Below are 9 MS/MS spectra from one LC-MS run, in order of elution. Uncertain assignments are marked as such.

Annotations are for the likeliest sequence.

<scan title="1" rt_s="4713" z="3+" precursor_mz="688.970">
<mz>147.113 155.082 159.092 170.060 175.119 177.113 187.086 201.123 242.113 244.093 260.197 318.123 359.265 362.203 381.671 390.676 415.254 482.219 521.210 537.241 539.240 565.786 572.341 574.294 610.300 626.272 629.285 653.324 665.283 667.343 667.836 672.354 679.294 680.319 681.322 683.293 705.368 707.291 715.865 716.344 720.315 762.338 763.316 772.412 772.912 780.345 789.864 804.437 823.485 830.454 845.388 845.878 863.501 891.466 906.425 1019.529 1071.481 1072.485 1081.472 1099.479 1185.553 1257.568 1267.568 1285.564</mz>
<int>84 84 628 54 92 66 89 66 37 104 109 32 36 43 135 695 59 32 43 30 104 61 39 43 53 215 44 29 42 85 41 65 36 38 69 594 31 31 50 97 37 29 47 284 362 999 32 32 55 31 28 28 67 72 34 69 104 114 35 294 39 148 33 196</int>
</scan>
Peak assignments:
* 175.119 = y1 +R
* 482.219 = y3 +FC(cam)
* 539.240 = y4 +G
* 626.272 = y5 +S
* 683.293 = y6 +G
* 780.345 = y7 +P
* 390.676 = y7^2+
* 716.344 = b7
* 1099.479 = b12
* 1285.564 = b13 +W
* 720.315 = b15^2+ +PG
* 318.123 = y2-NH3
* 665.283 = y6-H2O
* 762.338 = y7-H2O
* 763.316 = y7-NH3
* 381.671 = y7-H2O^2+
* 1081.472 = b12-H2O
* 1071.481 = a12
* 1257.568 = a13
* 155.082 = PG internal
* 242.113 = PGS internal
* 159.092 = immonium W
* 1072.485 = a12 isotope
Top candidate: GSGYTLHGTN(-nh3)GAWPGSGFC(cam)R
Posterior probability: 35%
Other contenders: something unlisted 65%

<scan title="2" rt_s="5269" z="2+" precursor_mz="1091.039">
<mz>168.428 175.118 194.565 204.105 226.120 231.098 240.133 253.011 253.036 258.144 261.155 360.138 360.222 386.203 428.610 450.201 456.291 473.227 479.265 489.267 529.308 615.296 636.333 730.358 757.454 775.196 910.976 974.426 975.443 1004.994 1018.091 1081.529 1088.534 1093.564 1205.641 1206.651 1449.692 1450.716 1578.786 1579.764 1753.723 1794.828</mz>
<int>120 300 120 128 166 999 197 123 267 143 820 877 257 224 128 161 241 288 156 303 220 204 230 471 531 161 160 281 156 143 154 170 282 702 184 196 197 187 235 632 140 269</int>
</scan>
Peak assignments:
* 261.155 = y2 +NK
* 360.222 = y3 +V
* 489.267 = y4 +E
* 636.333 = y5 +F
* 1205.641 = y12
* 1578.786 = y15 +EED
* 231.098 = b2 +TE
* 360.138 = b3 +E
* 473.227 = b4 +L
* 730.358 = b6 +KE
* 974.426 = b8 +ED
* 1081.529 = precursor-NH3^2+
* 240.133 = KE-H2O internal
* 258.144 = KE internal
* 1206.651 = y12 isotope
Top candidate: TEELKEEDIGTGAGLFEVNK at M+2
Posterior probability: 98%

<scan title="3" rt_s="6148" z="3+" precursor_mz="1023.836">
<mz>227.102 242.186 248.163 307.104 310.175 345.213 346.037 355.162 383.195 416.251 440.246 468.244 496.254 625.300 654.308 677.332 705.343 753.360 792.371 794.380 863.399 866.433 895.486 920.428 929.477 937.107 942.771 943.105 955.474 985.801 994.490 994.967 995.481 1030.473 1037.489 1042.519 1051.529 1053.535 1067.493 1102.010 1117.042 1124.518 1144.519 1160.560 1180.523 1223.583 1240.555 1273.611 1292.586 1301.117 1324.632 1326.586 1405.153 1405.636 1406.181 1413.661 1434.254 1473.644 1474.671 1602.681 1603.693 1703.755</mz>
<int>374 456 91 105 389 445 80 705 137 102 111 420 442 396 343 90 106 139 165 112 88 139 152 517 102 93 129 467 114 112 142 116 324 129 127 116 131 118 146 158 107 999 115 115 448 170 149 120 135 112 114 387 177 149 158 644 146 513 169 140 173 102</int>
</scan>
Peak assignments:
* 310.175 = y2 +YK
* 496.254 = y3 +W
* 625.300 = y4 +E
* 753.360 = y5 +Q
* 866.433 = y6 +L
* 995.481 = y7 +E
* 1124.518 = y8 +E
* 1326.586 = y10 +SD
* 1473.644 = y11 +F
* 1602.681 = y12 +E
* 1703.755 = y13 +T
* 1030.473 = y16^2+ +KNN
* 1144.519 = y18^2+ +DL
* 1413.661 = y23^2+
* 942.771 = y23^3+
* 242.186 = b2 +LK
* 895.486 = b8
* 1405.153 = y23-NH3^2+
* 227.102 = PE internal
* 355.162 = PEQ internal
* 468.244 = PEQL internal
* 654.308 = PEQLAD internal
* 943.105 = y23^3+ isotope
* 1603.693 = y12 isotope
Top candidate: LKPEQLADLKNNTEFSDEELQEWYK at M+2
Posterior probability: 90%
Other contenders: LKPEQLADLKN(deam)NTEFSDEELQEWYK at M+1 5%
A deamidated peptide is hard to tell from a heavier isotope of the unmodified one.

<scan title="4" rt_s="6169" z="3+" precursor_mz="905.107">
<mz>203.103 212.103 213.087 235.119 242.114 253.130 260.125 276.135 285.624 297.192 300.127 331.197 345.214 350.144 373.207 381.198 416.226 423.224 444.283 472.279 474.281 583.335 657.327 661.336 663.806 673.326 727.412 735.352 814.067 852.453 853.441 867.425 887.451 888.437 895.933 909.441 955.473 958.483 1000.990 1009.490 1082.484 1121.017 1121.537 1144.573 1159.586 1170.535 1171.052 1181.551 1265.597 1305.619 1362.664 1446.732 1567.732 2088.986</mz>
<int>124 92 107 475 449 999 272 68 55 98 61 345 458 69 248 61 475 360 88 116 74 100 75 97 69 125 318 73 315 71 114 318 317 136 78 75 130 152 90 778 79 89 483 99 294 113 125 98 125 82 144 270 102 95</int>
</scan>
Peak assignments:
* 416.226 = y4
* 727.412 = y7 +PTI
* 887.451 = y8 +C(cam)
* 958.483 = y9 +A
* 1121.537 = y10 +Y
* 867.425 = b7
* 1265.597 = b10 +PDW
* 1362.664 = b11 +P
* 1082.484 = b19-H2O^2+
* 212.103 = PGG internal
* 242.114 = PGS internal
Top candidate: HHQFFVAPDWPGGIYAC(cam)PTIPGSR at M+3
Posterior probability: 90%

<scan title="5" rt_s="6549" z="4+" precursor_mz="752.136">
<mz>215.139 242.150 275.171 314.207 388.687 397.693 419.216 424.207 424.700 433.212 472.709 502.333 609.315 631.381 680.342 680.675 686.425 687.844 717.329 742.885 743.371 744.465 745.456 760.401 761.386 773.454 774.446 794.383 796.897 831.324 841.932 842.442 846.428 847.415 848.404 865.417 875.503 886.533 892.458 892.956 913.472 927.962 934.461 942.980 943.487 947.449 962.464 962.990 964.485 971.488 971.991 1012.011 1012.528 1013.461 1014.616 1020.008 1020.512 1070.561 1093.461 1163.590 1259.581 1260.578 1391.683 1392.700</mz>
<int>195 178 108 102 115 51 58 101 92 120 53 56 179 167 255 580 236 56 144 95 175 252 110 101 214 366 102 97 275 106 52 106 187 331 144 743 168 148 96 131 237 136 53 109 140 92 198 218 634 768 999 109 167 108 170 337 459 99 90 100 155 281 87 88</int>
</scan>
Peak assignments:
* 502.333 = y4
* 631.381 = y5 +E
* 744.465 = y6 +I
* 875.503 = y7 +M
* 1163.590 = y9 +C(cam)Q
* 760.401 = y12^2+ +KDL
* 841.932 = y13^2+ +Y
* 892.458 = y14^2+ +T
* 942.980 = y15^2+ +T
* 971.488 = y16^2+ +G
* 1070.561 = y18^2+ +VV
* 794.383 = b7
* 397.693 = b7^2+
* 865.417 = b8 +A
* 433.212 = b8^2+
* 964.485 = b9 +V
* 743.371 = b14^2+
* 687.844 = y11-NH3^2+
* 934.461 = y15-NH3^2+
* 1012.011 = y17-H2O^2+
* 388.687 = b7-H2O^2+
* 847.415 = b8-H2O
* 424.207 = b8-H2O^2+
* 424.700 = b8-NH3^2+
* 947.449 = b9-NH3
* 314.207 = a3
* 892.956 = y14^2+ isotope
* 943.487 = y15^2+ isotope
* 971.991 = y16^2+ isotope
Top candidate: LLDHNNSAVVGTTYKDLC(cam)QMIENIKK at M+1
Posterior probability: 99%

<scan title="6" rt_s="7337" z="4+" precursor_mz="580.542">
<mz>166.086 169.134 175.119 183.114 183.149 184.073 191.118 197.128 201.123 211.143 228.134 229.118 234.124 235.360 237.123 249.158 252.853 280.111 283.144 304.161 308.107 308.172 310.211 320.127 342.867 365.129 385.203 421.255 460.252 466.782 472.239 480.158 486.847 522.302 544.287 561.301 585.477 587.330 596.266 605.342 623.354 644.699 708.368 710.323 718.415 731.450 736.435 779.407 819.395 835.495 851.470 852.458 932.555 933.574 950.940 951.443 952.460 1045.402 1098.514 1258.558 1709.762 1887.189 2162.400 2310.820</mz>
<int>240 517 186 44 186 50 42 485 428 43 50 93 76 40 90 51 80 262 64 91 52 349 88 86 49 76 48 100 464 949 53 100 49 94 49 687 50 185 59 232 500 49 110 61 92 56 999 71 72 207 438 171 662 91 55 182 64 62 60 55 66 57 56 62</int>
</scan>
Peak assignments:
* 175.119 = y1 +R
* 304.161 = y2 +E
* 460.252 = y4 +GV
* 561.301 = y5 +T
* 708.368 = y6 +F
* 779.407 = y7 +A
* 951.443 = y9 +GD
* 1098.514 = y10 +F
* 1258.558 = y11 +C(cam)
* 308.172 = b2 +(cam)-LH
* 421.255 = b3 +L
* 522.302 = b4 +T
* 623.354 = b5 +T
* 736.435 = b6 +I
* 851.470 = b7 +D
* 605.342 = b5-H2O
* 183.149 = PI-CO internal
* 201.123 = ID-CO internal
* 211.143 = PI internal
* 229.118 = ID internal
* 280.111 = C(cam)F-CO internal
* 308.107 = C(cam)F internal
* 320.127 = FGD internal
* 365.129 = C(cam)FG internal
* 480.158 = C(cam)FGD internal
Top candidate: (cam)-LHLTTIDPIC(cam)FGDAFTGVER
Posterior probability: 65%
Other contenders: LH(cam)LTTIDPIC(cam)FGDAFTGVER 10%; something unlisted 25%
Localization is not certain.

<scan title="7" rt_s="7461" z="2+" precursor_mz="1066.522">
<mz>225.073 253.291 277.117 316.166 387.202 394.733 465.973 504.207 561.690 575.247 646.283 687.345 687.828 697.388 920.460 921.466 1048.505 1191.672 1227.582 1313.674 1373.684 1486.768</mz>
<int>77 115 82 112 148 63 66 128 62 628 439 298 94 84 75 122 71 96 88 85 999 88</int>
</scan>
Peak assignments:
* 1373.684 = y12
* 687.345 = y12^2+
* 1486.768 = y13 +L
* 504.207 = b4
* 575.247 = b5 +A
* 646.283 = b6 +A
* 316.166 = PFA internal
* 387.202 = PFAA internal
Top candidate: (carb)-TDPFAALPPSSMNLDAWKK
Posterior probability: 40%
Other contenders: something unlisted 60%

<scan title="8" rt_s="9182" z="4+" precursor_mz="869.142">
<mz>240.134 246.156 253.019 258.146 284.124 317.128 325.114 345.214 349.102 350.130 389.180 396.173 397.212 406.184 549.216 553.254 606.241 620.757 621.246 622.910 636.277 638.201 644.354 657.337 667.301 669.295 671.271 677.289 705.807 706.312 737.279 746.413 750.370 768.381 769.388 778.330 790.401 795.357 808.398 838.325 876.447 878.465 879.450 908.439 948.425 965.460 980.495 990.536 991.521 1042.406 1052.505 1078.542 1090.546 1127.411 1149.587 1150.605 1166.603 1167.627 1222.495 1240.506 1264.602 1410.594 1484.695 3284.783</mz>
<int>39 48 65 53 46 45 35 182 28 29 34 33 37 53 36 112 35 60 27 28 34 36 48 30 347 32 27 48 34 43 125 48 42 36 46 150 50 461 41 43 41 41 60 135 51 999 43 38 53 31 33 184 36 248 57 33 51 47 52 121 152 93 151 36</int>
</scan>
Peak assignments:
* 246.156 = y2 +AR
* 406.184 = y3 +C(cam)
* 553.254 = y4 +F
* 667.301 = y5 +N
* 795.357 = y6 +Q
* 908.439 = y7 +I
* 965.460 = y8 +G
* 1078.542 = y9 +I
* 1149.587 = y10 +A
* 1264.602 = y11 +D
* 1484.695 = y13 +GY
* 258.146 = b3 +VSA
* 389.180 = b4 +M
* 549.216 = b5 +C(cam)
* 606.241 = b6 +G
* 737.279 = b7 +M
* 838.325 = b8 +T
* 1127.411 = b11 +SSD
* 1240.506 = b12 +L
* 1410.594 = b14 +LG
* 778.330 = y6-NH3
* 948.425 = y8-NH3
* 240.134 = b3-H2O
* 1222.495 = b12-H2O
* 317.128 = MAN internal
* 349.102 = MC(cam)G internal
Top candidate: VSAMC(cam)GMTSSDLLGVMANYGYDAIGIQNFC(cam)AR at M+1
Posterior probability: 95%

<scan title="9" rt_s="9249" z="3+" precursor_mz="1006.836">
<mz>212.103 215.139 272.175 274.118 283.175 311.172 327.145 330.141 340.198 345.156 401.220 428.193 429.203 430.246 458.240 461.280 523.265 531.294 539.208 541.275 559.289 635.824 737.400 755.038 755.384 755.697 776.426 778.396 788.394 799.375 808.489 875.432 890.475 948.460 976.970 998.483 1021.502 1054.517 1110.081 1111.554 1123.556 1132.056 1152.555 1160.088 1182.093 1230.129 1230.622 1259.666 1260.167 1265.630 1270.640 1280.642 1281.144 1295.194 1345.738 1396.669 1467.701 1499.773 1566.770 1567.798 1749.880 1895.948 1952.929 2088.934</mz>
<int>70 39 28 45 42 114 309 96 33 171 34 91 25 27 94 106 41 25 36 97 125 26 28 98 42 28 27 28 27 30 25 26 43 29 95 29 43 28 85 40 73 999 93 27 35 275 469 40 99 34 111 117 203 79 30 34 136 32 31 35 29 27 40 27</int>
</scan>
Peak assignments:
* 461.280 = y4
* 776.426 = y7 +TVD
* 890.475 = y8 +N
* 1021.502 = y9 +M
* 1152.555 = y10 +M
* 1265.630 = y11 +L
* 1396.669 = y12 +M
* 1467.701 = y13 +A
* 1566.770 = y14 +V
* 1895.948 = y17 +PMT
* 948.460 = y17^2+
* 1952.929 = y18 +G
* 976.970 = y18^2+
* 1132.056 = y22^2+
* 1230.129 = y24^2+ +PV
* 1280.642 = y25^2+ +T
* 345.156 = b3 +ASW
* 458.240 = b4 +I
* 559.289 = b5 +T
* 1123.556 = y22-NH3^2+
* 327.145 = b3-H2O
* 541.275 = b5-H2O
* 737.400 = b7-H2O
* 430.246 = a4
* 531.294 = a5
* 212.103 = PGG internal
* 215.139 = IT internal
* 274.118 = SW internal
* 311.172 = VPGG internal
* 401.220 = WIT internal
* 1230.622 = y24^2+ isotope
* 1281.144 = y25^2+ isotope
Top candidate: ASWITPVPGGVGPMTVAMLMMNTVDSAKR at M+1
Posterior probability: 99%

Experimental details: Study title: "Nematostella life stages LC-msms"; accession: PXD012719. Taxonomy: Nematostella vectensis. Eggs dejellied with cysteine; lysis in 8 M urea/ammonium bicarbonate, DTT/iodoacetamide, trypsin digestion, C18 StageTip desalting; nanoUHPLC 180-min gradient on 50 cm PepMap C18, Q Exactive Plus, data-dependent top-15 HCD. The peptides result from digestion with trypsin. The method of fragmentation was HCD.